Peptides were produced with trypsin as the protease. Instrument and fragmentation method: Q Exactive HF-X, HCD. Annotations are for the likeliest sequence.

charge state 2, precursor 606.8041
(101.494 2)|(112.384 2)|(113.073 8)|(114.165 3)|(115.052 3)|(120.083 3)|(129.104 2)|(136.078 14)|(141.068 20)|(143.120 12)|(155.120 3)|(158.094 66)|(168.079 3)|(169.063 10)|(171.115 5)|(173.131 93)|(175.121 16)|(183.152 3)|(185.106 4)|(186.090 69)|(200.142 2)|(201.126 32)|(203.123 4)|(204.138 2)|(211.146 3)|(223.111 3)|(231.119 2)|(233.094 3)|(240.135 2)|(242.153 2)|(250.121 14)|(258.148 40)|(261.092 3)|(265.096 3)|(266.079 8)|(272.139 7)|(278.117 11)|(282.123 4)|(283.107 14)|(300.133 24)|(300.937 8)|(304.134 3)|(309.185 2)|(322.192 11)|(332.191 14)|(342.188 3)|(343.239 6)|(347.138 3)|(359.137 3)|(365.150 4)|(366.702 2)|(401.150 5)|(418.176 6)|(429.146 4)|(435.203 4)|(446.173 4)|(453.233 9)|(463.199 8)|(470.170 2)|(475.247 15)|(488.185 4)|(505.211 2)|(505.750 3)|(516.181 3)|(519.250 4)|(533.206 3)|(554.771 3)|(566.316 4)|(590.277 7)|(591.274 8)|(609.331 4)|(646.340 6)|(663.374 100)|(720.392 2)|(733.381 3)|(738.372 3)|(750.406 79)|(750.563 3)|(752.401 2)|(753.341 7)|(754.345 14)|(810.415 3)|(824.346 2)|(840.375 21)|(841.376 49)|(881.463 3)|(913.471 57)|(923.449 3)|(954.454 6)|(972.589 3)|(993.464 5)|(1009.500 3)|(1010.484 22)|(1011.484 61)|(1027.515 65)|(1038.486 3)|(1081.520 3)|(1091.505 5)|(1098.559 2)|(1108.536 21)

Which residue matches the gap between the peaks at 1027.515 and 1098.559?
The gap equals 71.044 and corresponds to alanine (A), which has a residue mass of 71.037.

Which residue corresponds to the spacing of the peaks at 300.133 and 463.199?
Peak-to-peak difference 163.066; matches tyrosine (Y), residue mass 163.063.

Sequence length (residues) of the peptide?
10 residues.

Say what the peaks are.
175.121,y1 +R
322.192,y2 +F
453.233,y3 +M
566.316,y4 +L
663.374,y5 +P
332.191,y5^2
750.406,y6 +S
913.471,y7 +Y
1027.515,y8 +N
1098.559,y9 +A
186.090,b2 +NA
300.133,b3 +N
463.199,b4 +Y
1038.486,b9
646.340,y5-NH3
733.381,y6-NH3
366.702,y6-H2O^2
1009.500,y8-H2O
1010.484,y8-NH3
505.750,y8-NH3^2
1081.520,y9-NH3
168.079,b2-H2O
169.063,b2-NH3
282.123,b3-H2O
283.107,b3-NH3
446.173,b4-NH3
533.206,b5-NH3
158.094,a2
272.139,a3
435.203,a4
183.152,internal PL-CO
211.146,internal PL
250.121,internal NY-CO
278.117,internal NY
342.188,internal PLM
347.138,internal NYS-H2O
365.150,internal NYS
120.083,F immonium
136.078,Y immonium

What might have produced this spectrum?
1. NANYSPLMFR, 99%
Further peaks fit a co-eluting peptide: SLGLSYDWNR, charge 2, m/z 605.80; its peaks: b2 201.126, b3 258.148, y3 475.247, y4 590.277, y5 753.341, y6 840.375